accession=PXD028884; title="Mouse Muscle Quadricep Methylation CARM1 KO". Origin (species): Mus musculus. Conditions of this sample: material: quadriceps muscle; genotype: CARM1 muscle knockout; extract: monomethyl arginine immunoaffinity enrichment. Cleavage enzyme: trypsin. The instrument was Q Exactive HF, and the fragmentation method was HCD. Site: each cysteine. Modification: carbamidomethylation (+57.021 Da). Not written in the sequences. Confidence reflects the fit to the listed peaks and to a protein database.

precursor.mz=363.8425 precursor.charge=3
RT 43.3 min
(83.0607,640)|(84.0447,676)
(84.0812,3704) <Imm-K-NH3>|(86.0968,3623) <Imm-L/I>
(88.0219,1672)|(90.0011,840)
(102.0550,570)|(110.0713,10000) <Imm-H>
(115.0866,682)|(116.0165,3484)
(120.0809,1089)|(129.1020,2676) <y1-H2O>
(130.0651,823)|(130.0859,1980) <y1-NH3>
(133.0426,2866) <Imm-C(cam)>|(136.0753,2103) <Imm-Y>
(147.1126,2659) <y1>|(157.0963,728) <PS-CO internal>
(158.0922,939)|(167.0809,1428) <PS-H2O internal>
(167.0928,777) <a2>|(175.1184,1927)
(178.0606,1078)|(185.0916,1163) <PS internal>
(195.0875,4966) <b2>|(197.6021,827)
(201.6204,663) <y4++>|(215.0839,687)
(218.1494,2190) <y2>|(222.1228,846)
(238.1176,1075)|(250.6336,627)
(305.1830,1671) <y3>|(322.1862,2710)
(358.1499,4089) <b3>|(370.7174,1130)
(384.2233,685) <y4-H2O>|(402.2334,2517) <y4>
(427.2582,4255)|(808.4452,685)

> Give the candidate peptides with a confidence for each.
GHYIGCPSAK (99%)

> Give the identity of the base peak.
m/z 110.0713 is Imm-H: the immonium ion of histidine.

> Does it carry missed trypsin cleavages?
No missed cleavages.

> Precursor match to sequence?
We calculate m/z 363.8430, so the error is -1.5 ppm.

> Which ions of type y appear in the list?
y1, y2, y3 and y4.